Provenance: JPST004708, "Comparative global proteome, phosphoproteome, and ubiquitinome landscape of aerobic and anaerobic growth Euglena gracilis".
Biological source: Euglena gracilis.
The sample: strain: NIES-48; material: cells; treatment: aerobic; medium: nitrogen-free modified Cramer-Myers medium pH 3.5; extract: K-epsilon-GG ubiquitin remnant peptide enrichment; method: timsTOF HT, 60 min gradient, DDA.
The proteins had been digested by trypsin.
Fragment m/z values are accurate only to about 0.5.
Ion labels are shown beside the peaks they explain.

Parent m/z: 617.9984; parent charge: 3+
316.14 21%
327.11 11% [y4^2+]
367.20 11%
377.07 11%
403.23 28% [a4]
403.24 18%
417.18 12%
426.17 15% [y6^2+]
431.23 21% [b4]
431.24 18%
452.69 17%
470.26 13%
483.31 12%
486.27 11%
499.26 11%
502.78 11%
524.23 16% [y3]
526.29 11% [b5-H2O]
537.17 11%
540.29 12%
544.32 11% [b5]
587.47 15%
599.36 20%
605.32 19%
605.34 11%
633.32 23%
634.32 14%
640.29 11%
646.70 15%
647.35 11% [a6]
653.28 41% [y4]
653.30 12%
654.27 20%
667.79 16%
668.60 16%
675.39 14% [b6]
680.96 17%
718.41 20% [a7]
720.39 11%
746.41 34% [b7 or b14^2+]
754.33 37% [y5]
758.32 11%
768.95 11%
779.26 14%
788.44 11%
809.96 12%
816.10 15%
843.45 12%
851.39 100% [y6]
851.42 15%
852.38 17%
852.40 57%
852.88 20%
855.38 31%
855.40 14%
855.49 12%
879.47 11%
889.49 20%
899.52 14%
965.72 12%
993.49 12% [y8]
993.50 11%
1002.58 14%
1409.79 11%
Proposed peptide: LGFILMAIAAPTEYWR, probability 0.99
Molecular formula: C89H134N20O21S | Intensity explained: 34% | Bonds covered: 8 of 15 | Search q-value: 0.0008